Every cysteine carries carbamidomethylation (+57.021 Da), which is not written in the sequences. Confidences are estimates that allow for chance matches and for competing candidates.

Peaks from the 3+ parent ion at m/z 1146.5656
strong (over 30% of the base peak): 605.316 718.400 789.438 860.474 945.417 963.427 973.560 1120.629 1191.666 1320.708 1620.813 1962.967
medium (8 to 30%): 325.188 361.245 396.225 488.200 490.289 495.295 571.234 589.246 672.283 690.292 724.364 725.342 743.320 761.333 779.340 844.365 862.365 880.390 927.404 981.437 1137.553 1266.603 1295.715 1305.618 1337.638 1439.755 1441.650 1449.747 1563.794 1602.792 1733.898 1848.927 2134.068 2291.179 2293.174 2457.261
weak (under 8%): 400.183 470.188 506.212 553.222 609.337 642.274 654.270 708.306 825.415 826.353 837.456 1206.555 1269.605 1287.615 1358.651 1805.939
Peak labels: 361.245: y3+ +TIK | 490.289: y4+ +E | 605.316: y5+ +D | 718.400: y6+ +I | 789.438: y7+ +A | 860.474: y8+ +A | 973.560: y9+ +L | 1120.629: y10+ +F | 1191.666: y11+ +A | 1320.708: y12+ +E | 1449.747: y13+ +E | 1563.794: y14+ +N | 1620.813: y15+ +G | 1733.898: y16+ +I | 1848.927: y17+ +D | 1962.967: y18+ +N | 2457.261: y23+ | 506.212: b5+ | 708.306: b7+ +TT | 779.340: b8+ +A | 880.390: b9+ +T | 981.437: b10+ +T | 1206.555: b12+ +PQ | 1305.618: b13+ +V | 1602.792: y15-H2O+ | 488.200: b5-H2O+ | 589.246: b6-H2O+ | 690.292: b7-H2O+ | 761.333: b8-H2O+ | 963.427: b10-H2O+ | 1287.615: b13-H2O+ | 1358.651: b14-H2O+ | 325.188: PQV internal | 396.225: PQVA internal | 400.183: AVND internal | 495.295: PQVAV internal | 609.337: PQVAVN internal
Potential peptides:
1. TSSTETTATTPQVAVNDIGNEEAFLAAIDETIK (high, 99%)
Matched intensity: 73% | Bond coverage: 23 of 32 | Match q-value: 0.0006 | Source protein: S1 motif domain-containing protein (SRIMR7_31195, A0ABY3Z946) | Location: 2-34 | Neutral mass: 3436.675 Da | Residues whose order the peaks leave open: T1-E5, P11-Q12, A14-V15, T31-K33

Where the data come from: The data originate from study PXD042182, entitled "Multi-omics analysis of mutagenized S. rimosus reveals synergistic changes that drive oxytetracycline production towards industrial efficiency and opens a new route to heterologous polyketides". Taxonomy: Streptomyces rimosus subsp. rimosus. Experimental condition: material: cells. Proteins were digested with trypsin. MS/MS acquired on Q Exactive HF. Fragments with a clear isotope pattern were recalculated as singly charged ions.